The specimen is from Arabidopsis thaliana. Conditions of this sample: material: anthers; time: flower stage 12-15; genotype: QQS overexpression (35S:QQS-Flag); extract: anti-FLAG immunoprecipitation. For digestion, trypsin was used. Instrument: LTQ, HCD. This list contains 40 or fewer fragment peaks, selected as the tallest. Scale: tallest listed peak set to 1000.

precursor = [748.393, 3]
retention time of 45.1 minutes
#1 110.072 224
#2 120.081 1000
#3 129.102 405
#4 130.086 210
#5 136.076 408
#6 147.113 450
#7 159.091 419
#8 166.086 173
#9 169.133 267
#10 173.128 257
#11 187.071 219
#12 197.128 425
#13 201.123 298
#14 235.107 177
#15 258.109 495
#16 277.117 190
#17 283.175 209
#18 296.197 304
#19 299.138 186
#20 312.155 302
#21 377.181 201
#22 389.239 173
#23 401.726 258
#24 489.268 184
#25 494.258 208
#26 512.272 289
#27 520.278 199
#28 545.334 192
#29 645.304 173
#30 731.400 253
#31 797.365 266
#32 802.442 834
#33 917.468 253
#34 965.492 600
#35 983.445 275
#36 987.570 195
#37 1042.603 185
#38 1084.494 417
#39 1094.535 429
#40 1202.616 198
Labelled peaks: 166.086: y1+ +F, 520.278: y5+, 802.442: y8+ +PGK, 401.726: y8++, 120.081: imm F
Matches: {"KPDPLSPATAQSFTPGKPISGF": 0.60}